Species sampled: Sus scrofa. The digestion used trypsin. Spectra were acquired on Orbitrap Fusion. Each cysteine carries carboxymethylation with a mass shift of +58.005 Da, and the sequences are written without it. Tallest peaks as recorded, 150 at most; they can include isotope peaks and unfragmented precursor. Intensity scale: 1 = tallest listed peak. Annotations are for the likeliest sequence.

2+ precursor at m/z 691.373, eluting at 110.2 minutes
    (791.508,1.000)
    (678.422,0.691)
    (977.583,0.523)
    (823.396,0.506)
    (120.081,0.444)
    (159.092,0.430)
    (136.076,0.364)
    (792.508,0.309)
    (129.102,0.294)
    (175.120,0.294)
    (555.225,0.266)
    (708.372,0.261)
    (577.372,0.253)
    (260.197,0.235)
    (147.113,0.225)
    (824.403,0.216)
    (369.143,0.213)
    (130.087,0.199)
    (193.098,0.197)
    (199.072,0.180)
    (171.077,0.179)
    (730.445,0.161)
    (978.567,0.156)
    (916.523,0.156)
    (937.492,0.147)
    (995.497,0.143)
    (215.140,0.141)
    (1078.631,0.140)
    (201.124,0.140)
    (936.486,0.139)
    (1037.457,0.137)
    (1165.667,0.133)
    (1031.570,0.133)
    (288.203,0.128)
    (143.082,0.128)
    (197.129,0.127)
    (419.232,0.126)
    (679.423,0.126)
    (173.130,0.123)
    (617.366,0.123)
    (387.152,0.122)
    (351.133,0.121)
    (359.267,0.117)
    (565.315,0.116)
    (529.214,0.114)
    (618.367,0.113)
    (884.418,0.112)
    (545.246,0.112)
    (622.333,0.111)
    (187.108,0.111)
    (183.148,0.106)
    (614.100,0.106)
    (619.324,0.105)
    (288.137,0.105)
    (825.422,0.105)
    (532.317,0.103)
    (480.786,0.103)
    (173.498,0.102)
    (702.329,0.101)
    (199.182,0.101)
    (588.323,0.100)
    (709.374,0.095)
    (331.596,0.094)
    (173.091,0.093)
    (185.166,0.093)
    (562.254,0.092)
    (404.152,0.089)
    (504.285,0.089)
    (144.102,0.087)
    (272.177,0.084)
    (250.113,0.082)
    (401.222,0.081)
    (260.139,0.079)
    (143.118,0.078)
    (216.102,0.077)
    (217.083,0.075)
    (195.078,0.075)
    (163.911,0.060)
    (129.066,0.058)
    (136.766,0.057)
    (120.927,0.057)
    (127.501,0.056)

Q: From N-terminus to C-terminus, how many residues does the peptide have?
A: It contains 12 residues.

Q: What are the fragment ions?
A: 147.113 y1 +K, 260.197 y2 +L, 359.267 y3 +V, 577.372 y5 +AF, 678.422 y6 +T, 791.508 y7 +L, 977.583 y8 +W, 1078.631 y9 +T, 1165.667 y10 +S, 217.083 b2 +ES, 129.102 y1-H2O, 130.087 y1-NH3, 480.786 y8-NH3++, 199.072 b2-H2O, 387.152 b4-H2O, 401.222 internal TWL, 419.232 internal TAFV, 120.081 immonium F, 159.092 immonium W, 679.423 y6 iso1, 792.508 y7 iso1

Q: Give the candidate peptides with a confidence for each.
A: ESSTWLTAFVLK [99%]

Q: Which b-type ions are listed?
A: b2.